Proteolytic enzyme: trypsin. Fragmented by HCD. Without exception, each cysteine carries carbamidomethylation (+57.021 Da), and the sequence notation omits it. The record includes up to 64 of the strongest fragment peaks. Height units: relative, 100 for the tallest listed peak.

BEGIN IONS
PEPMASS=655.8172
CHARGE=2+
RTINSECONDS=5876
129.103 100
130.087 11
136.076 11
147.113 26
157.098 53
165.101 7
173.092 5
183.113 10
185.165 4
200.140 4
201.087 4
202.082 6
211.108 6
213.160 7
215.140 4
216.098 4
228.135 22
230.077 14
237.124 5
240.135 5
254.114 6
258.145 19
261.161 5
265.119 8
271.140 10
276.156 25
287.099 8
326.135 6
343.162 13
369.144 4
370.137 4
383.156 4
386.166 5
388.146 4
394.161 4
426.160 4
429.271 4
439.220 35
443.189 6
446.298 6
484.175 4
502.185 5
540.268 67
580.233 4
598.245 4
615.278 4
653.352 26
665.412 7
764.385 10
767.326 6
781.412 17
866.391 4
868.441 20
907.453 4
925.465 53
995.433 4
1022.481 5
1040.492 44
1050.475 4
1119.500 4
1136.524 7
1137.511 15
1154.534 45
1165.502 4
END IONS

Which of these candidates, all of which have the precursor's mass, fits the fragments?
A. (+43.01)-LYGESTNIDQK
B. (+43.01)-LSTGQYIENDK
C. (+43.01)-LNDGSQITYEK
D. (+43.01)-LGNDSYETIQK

(C)

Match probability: 99%
Fragment ions:
y1: 147.113
y2: 276.156
y3: 439.220
y4: 540.268
y5: 653.352
y6: 781.412
y7: 868.441
y8: 925.465
y9: 1040.492
y10: 1154.534
b1: 157.098
b2: 271.140
b3: 386.166
b4: 443.189
y1-NH3: 130.087
y2-H2O: 258.145
y6-NH3: 764.385
y8-H2O: 907.453
y9-H2O: 1022.481
y10-H2O: 1136.524
y10-NH3: 1137.511
b2-NH3: 254.114
b3-NH3: 369.144
b4-NH3: 426.160
a1: 129.103
ND-CO internal: 202.082
IT internal: 215.140
SQ internal: 216.098
ND internal: 230.077
TY-CO internal: 237.124
TY internal: 265.119
NDG internal: 287.099
DGSQ internal: 388.146
TYE internal: 394.161
Y immonium: 136.076